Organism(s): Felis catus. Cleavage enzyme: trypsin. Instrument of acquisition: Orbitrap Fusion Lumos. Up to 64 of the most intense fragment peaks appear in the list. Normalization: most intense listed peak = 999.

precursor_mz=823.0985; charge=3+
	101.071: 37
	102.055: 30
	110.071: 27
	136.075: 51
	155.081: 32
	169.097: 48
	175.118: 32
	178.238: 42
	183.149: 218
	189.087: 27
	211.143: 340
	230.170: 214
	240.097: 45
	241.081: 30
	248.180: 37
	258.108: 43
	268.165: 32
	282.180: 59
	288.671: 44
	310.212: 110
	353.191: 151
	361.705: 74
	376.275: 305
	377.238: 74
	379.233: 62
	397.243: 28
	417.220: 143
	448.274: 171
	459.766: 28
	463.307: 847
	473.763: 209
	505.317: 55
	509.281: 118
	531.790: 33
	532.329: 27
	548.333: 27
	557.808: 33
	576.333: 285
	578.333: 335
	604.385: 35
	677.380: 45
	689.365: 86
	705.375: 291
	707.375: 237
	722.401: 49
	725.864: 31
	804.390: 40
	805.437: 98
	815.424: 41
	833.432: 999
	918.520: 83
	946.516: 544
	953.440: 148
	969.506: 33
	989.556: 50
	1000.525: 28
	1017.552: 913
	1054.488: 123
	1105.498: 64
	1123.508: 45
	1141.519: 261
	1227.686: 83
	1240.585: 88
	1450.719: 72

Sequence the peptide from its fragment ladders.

The precursor ion at m/z 823.0985 carries charge 3+, so its neutral mass is 2466.274 Da.

y series, C-terminal residue first, counted from water plus a proton (19.018):
y1 376.275: +357.257 = K(+229.16)
y2 463.307: +87.032 = S
y3 578.333: +115.026 = possibly D
y4 707.375: +129.042 = E
y6 953.440: +246.065 = tentatively D + M, order unknown
y7 1054.488: +101.048 = T
y8 1141.519: +87.031 = S
y9 1240.585: +99.066 = V
y11 1450.719: +210.134 = tentatively L/I + P, order unknown
MH+ exceeds the last y ion by 1016.56, corresponding to a stretch of undetermined residues

b ladder as read from the N-terminus, with a proton (1.007) as the base:
b1 377.238: +376.231 = F with the terminal +229.16
b2 448.274: +71.036 = A
b3 576.333: +128.059 = Q
b4 705.375: +129.042 = E
b5 833.432: +128.057 = Q
b6 946.516: +113.084 = L/I
b7 1017.552: +71.036 = A
b9 1227.686: +210.134 = tentatively L/I + P, order unknown

Combined: [+229.1629]-FAQEQLA<gap 210.134>VST<gap 246.065>E<gap 115.026>SK[+229.1629]. These steps give only the mass of each gap. I and L are not distinguished.

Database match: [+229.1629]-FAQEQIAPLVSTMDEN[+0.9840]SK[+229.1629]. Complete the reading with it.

210.134 = PL (calculated 210.137)
246.065 = MD (calculated 246.067)
115.026 = N[+0.9840] (calculated 115.027)
Total: 2466.272 Da calculated, 2466.274 Da from the precursor.

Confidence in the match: high
Assignments:
m/z 101.071: imm Q
m/z 102.055: imm E
m/z 169.097: int(AP)
m/z 183.149: int(PL-CO)
m/z 189.087: int(ST)
m/z 211.143: int(PL)
m/z 230.170: cleaved tag
m/z 240.097: int(QE-H2O)
m/z 258.108: int(QE)
m/z 282.180: int(IAP)
m/z 310.212: int(PLV)
m/z 376.275: y1
m/z 377.238: b1
m/z 397.243: int(PLVS)
m/z 448.274: b2
m/z 463.307: y2
m/z 548.333: a3
m/z 576.333: b3
m/z 578.333: y3
m/z 677.380: a4
m/z 689.365: y4-H2O
m/z 705.375: b4
m/z 707.375: y4
m/z 725.864: y11 2+
m/z 804.390: y5-H2O
m/z 805.437: a5
m/z 815.424: b5-H2O
m/z 833.432: b5
m/z 918.520: a6
m/z 946.516: b6
m/z 953.440: y6
m/z 989.556: a7
m/z 1000.525: b7-NH3
m/z 1017.552: b7
m/z 1054.488: y7
m/z 1123.508: y8-H2O
m/z 1141.519: y8
m/z 1227.686: b9
m/z 1240.585: y9
m/z 1450.719: y11